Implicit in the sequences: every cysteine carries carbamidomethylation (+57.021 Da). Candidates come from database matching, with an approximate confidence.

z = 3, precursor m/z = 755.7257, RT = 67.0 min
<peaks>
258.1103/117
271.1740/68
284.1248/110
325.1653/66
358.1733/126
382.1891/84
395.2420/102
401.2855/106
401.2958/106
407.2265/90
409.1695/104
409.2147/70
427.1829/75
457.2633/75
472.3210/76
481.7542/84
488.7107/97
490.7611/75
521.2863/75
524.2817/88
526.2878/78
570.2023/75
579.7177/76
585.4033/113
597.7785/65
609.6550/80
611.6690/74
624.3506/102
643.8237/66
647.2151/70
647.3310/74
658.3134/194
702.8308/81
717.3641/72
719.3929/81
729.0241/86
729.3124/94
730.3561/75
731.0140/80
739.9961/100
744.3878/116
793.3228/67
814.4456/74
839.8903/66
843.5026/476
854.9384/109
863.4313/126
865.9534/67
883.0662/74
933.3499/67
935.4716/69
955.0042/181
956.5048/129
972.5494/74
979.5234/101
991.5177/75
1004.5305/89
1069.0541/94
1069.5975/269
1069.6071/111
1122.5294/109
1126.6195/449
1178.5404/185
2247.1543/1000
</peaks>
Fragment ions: b(2) 258.11 | y(2)-NH3 271.17 | int. GPE 284.12 | b(7)-H2O 2+ 382.19 | y(3) 401.29 | b(4)-NH3 427.18 | y(4) 472.32 | b(9)-NH3 2+ 481.75 | y(5) 585.40 | y(12) 2+ 643.82 | b(13)-H2O 2+ 702.83 | y(8) 843.50 | y(16) 2+ 854.94 | b(8)-NH3 863.43 | y(18) 2+ 955.00 | y(9) 972.55 | b(9) 979.52 | y(19) 2+ 1004.53 | y(20) 2+ 1069.05 | y(10) 1069.60 | b(10)-NH3 1122.53 | y(11) 1126.62 | b(11)-H2O 1178.54
Peptide call: QEVSISHVVCGPEGSNLALIR
Estimated confidence: very high, 99%
PTMs: only the fixed ones | Precursor error: -1.3 ppm | Matched intensity: 42% | Bonds covered: 12 of 20 | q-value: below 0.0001 | Residues whose order the peaks leave open: S4-I5, S6-V9, G14-N16, L19-R21

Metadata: The protease here was trypsin. Spectrometer: timsTOF Pro.